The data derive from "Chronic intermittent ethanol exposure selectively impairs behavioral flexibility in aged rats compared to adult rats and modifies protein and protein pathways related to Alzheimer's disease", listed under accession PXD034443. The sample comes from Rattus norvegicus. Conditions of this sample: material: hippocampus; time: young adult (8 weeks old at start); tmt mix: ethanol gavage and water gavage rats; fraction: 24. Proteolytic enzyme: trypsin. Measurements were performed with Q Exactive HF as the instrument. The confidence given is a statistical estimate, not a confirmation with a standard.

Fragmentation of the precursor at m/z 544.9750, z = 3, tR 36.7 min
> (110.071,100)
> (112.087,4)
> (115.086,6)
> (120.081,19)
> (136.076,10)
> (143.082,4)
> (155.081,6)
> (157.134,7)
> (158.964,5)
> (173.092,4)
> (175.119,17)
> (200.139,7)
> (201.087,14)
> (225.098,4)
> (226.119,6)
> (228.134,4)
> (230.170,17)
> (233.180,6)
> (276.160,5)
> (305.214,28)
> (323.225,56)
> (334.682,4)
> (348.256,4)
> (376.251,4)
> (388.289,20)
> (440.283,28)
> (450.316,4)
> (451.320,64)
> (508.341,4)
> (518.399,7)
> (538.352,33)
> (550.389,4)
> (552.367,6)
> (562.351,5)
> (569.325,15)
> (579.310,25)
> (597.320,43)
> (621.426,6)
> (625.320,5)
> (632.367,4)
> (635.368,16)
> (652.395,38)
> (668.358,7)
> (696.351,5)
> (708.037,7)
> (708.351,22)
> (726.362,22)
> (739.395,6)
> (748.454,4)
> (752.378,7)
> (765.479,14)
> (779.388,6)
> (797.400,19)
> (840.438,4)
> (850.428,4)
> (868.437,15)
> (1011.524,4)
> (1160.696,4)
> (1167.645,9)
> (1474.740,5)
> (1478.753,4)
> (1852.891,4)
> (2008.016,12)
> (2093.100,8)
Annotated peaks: internal-AA-CO = 115.086, imm Y = 136.076, internal-AA = 143.082, internal-EA-CO = 173.092, internal-LN-CO = 200.139, internal-EA = 201.087, internal-LN = 228.134, cleaved tag = 305.214, y1 = 451.320, y2 = 538.352, a2 = 569.325, b2-H2O = 579.310, b2 = 597.320, y3-NH3 = 635.368, y3 = 652.395, b3-H2O = 708.351, b3 = 726.362, y4-NH3 = 748.454, y4 = 765.479, b4-H2O = 779.388, b4 = 797.400, a5 = 840.438, b5-H2O = 850.428, b5 = 868.437
Candidate: (+304.21)-EYEAALNSK(+304.21) (firm, 99%)
Modified residues: a TMTpro tag on the N-terminus and a TMTpro tag on K9
Monoisotopic mass: 1631.9016 Da
Share of listed intensity explained: 49%
Bonds covered: 7 of 8
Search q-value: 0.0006